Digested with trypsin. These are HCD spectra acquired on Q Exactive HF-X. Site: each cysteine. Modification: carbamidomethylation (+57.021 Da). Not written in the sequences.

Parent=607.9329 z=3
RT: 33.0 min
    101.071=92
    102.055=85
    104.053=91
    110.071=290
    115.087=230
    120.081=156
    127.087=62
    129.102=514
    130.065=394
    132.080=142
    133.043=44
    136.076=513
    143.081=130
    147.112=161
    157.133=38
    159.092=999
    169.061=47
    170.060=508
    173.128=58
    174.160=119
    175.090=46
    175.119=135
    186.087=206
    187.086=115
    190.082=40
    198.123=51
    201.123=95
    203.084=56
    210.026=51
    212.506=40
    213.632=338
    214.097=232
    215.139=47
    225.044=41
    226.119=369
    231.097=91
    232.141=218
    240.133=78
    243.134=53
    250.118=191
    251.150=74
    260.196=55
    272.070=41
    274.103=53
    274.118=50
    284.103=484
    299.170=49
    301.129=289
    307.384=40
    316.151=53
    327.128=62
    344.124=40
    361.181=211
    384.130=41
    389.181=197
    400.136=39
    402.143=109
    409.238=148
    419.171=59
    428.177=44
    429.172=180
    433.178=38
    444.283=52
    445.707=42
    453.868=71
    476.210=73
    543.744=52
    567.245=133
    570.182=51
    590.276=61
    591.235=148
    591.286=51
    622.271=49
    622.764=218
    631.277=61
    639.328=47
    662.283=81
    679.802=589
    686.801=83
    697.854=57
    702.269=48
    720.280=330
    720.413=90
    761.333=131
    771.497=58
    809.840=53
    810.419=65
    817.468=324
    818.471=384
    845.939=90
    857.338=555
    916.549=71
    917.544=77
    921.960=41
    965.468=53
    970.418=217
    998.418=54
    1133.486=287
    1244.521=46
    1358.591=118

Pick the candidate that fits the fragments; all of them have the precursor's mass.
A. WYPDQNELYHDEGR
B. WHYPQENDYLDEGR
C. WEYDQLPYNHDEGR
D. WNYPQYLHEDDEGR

Answer D: WNYPQYLHEDDEGR. b and y ion matches: 4 for A, 4 for B, 4 for C and 16 for D.

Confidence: 0.99
Fragment ions: 101.071 (Q immonium), 102.055 (E immonium), 110.071 (H immonium), 136.076 (Y immonium), 159.092 (W immonium), 175.119 (y1), 198.123 (internal-PQ-CO), 226.119 (internal-PQ), 232.141 (y2), 251.150 (internal-LH), 284.103 (b2-NH3), 301.129 (b2), 361.181 (y3), 389.181 (internal-YPQ), 429.172 (y7^2), 476.210 (y4), 567.245 (y9^2), 591.235 (y5), 622.271 (y10-H2O^2), 622.764 (y10-NH3^2), 631.277 (y10^2), 639.328 (internal-PQYLH), 679.802 (y11^2), 702.269 (y6-H2O), 720.280 (y6), 761.333 (y12^2), 809.840 (y13-NH3^2), 857.338 (y7), 970.418 (y8), 1133.486 (y9), 1244.521 (y10-NH3), 1358.591 (y11)